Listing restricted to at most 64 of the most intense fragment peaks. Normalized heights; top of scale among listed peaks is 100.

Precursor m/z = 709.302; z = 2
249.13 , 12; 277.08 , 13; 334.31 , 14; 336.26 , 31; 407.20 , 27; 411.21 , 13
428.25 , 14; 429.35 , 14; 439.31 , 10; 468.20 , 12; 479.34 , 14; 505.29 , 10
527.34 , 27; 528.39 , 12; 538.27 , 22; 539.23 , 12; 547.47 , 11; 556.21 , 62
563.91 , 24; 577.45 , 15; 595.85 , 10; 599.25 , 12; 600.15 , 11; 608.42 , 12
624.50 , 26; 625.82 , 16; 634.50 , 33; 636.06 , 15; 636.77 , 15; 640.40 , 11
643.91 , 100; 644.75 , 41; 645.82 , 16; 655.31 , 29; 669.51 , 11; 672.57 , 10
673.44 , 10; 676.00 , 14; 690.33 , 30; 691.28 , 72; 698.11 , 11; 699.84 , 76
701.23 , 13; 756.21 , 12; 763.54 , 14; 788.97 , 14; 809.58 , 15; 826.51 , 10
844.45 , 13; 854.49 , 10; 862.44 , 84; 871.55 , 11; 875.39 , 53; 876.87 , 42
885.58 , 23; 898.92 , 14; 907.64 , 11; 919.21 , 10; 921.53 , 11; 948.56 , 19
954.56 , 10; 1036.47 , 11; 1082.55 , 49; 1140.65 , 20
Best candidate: IMQSSSEVGYDAM
ID confidence: very high
Alternatives: nothing close
Chemical formula: C58H92N14O23S2
Share of listed intensity explained: 26%
Protein: 60 kDa heat shock protein, mitochondrial (HSPD1, P10809)
Position in protein: 494-506
Taxon: Homo sapiens
Measured neutral mass: 1416.589 Da
Residues whose order the peaks leave open: I1-E7, G9-Y10, D11-M13
Annotated peaks:
| m/z | ion |
|---|---|
| 862.44 | b8 |
| 699.84 | precursor-H2O 2+ |
| 556.21 | y5 |
| 1082.55 | b10 |
| 336.26 | y3 |
| 655.31 | y6 |
| 538.27 | y5-H2O |
| 844.45 | b8-H2O |

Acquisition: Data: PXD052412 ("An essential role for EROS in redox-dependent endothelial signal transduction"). Species sampled: Homo sapiens. Experimental condition: strain: HUVEC; material: cells. Protein cleavage by trypsin. Tandem mass spectra were obtained on LTQ Orbitrap Elite by means of CID fragmentation. Low-resolution MS/MS; allow 0.5 m/z on fragment masses.